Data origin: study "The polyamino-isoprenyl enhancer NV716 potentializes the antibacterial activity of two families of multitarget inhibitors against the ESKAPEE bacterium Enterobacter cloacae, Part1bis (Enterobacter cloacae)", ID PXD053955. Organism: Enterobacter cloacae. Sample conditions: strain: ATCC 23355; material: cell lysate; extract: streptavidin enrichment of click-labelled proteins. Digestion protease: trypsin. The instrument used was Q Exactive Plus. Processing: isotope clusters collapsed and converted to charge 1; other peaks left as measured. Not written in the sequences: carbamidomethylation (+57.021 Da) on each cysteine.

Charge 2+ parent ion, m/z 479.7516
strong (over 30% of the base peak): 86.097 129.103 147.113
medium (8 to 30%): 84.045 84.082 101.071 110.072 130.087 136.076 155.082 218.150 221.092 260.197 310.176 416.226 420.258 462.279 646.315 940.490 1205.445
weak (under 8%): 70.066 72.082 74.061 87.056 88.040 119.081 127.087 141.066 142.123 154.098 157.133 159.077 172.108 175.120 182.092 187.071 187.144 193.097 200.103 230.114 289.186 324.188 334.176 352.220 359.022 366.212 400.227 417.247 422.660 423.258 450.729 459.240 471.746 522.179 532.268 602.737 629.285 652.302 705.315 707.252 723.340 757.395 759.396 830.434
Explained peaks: y(1) 147.113 | y(2) 218.150 | y(3) 289.186 | y(4) 417.247 | y(5) 532.268 | y(6) 646.315 | y(7) 759.396 | y(8) 830.434 | b(2) 200.103 | y(1)-H2O 129.103 | y(1)-NH3 130.087 | y(6)-NH3 629.285 | b(2)-H2O 182.092 | b(6)-H2O 652.302 | b(7)-H2O 723.340 | a(1) 101.071 | a(2) 172.108 | immonium Q-NH3 84.045 | immonium K-NH3 84.082 | immonium L/I 86.097 | immonium N 87.056 | immonium D 88.040
Suggested sequence: QALNDQAAK (0.99)
PTMs: none
Monoisotopic mass: 957.4880 Da
Mass error: +0.7 ppm
Intensity explained: 52%
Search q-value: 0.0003